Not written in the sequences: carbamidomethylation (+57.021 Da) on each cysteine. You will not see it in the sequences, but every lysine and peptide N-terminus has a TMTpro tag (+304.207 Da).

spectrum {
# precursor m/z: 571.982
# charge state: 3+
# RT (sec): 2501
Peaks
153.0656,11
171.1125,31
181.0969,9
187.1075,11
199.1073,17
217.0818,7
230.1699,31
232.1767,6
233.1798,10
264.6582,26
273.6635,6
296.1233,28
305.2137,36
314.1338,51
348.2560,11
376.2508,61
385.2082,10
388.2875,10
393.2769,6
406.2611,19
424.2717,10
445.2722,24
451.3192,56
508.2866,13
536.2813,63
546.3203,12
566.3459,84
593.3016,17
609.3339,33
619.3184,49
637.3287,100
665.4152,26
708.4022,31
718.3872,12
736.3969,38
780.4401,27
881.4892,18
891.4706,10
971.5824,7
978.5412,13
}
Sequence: ACTVPTDVDK [high]
Elemental formula: C61[13C]14H126N14[15N]4O24S | Theoretical neutral mass: 1712.9264 Da | Intensity explained: 78% | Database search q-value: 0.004 | Protein's organism: Homo sapiens | Measured neutral mass: 1712.924 Da | Termini: one end was not made by the enzyme | Residues whose order the peaks leave open: none
Assignments: 451.3192 y(1); 566.3459 y(2); 665.4152 y(3); 780.4401 y(4); 881.4892 y(5); 978.5412 y(6); 376.2508 b(1); 536.2813 b(2); 637.3287 b(3); 736.3969 b(4); 619.3184 b(3)-H2O; 718.3872 b(4)-H2O; 348.2560 a(1); 508.2866 a(2); 609.3339 a(3); 708.4022 a(4); 171.1125 internal PT-CO; 181.0969 internal PT-H2O; 199.1073 internal PT; 217.0818 internal TD; 296.1233 internal PTD-H2O; 314.1338 internal PTD; 305.2137 cleaved tag

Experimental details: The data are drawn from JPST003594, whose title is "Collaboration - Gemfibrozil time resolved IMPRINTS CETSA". The material is from Homo sapiens. The sample: strain: PC3; fraction: 7. enzyme=trypsin. Tandem mass spectra were obtained on Q Exactive by means of HCD fragmentation.